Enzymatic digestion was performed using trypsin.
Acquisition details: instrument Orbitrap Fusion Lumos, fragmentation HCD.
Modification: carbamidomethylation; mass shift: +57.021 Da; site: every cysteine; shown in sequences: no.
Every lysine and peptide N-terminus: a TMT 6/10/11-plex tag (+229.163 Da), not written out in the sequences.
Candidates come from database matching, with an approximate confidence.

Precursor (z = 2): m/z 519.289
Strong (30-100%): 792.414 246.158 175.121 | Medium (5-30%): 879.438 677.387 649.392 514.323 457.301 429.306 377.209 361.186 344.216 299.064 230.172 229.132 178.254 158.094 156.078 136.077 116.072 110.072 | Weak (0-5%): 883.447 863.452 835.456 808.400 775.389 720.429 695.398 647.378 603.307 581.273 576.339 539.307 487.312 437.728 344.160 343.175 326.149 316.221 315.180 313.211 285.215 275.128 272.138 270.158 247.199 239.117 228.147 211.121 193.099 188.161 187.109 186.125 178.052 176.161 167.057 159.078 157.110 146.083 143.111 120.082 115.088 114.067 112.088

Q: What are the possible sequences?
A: NLGYN[+0.9840]AR
Certainty: high

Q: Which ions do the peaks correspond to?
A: 112.088 [immonium R-NH3]; 136.077 [immonium Y]; 157.110 [y1-H2O]; 158.094 [y1-NH3]; 175.121 [y1]; 228.147 [y2-H2O]; 229.132 [y2-NH3]; 230.172 [cleaved tag]; 246.158 [y2]; 316.221 [a1]; 343.175 [y3-H2O]; 344.160 [y3-NH3]; 344.216 [b1]; 361.186 [y3]; 429.306 [a2]; 457.301 [b2]; 514.323 [b3]; 581.273 [y5]; 649.392 [a4]; 677.387 [b4]; 775.389 [b5-NH3]; 792.414 [b5]; 835.456 [a6]; 863.452 [b6]

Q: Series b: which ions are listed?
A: b1, b2, b3, b4, b5 and b6.